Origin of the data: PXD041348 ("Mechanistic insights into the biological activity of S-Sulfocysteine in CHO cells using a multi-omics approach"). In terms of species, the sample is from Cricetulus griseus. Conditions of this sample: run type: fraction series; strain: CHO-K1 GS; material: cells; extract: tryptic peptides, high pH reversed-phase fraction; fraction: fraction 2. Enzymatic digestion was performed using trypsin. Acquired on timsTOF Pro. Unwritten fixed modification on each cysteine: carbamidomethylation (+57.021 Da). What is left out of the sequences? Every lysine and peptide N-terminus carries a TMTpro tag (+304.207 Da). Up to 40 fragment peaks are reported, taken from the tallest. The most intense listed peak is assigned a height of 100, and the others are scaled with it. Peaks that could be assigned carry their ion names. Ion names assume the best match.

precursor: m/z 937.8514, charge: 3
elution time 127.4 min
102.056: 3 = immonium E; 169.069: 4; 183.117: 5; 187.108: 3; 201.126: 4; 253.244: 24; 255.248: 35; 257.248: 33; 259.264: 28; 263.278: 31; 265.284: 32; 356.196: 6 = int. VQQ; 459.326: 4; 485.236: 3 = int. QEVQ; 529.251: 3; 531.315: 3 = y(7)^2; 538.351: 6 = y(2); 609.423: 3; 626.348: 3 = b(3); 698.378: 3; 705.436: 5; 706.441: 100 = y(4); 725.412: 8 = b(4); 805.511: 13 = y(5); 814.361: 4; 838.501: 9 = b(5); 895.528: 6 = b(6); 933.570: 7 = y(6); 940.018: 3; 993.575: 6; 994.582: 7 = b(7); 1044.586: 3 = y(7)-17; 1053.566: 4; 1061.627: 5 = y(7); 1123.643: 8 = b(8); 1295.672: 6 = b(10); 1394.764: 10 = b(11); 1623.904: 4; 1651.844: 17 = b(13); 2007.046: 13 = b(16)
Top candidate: GYTVLGVEGDVQEVQQVPASK
How sure: near certain, 99%
PTMs: only the fixed ones
Molecular formula: C112[13C]14H205N27[15N]4O40
Error: +0.4 ppm
Share of listed intensity explained: 50%
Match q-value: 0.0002